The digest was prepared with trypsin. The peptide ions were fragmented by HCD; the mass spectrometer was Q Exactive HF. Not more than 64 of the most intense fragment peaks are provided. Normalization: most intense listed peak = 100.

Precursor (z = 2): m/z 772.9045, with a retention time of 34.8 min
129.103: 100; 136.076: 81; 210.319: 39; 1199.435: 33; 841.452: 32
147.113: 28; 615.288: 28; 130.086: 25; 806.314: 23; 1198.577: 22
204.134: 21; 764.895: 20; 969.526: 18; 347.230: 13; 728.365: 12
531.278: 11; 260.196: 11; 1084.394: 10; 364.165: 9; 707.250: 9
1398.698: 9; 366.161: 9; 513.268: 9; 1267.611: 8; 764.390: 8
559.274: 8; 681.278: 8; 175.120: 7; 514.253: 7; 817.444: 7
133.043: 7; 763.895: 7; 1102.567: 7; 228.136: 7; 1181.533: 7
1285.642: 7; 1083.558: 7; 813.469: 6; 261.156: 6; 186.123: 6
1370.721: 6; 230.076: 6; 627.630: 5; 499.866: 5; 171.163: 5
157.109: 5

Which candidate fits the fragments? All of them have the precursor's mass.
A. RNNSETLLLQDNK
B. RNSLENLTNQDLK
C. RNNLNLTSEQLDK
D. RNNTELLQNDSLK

RNNTELLQNDSLK, listed as D.

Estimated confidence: confident, 99%
Annotation: 129.103: y1-H2O; 130.086: y1-NH3; 147.113: y1; 260.196: y2; 347.230: y3; 559.274: y5-NH3; 615.288: b5; 728.365: b6; 763.895: precursor-H2O^2; 764.390: precursor-NH3^2; 817.444: y7; 841.452: b7; 969.526: b8; 1083.558: b9; 1198.577: b10; 1267.611: b11-H2O; 1398.698: b12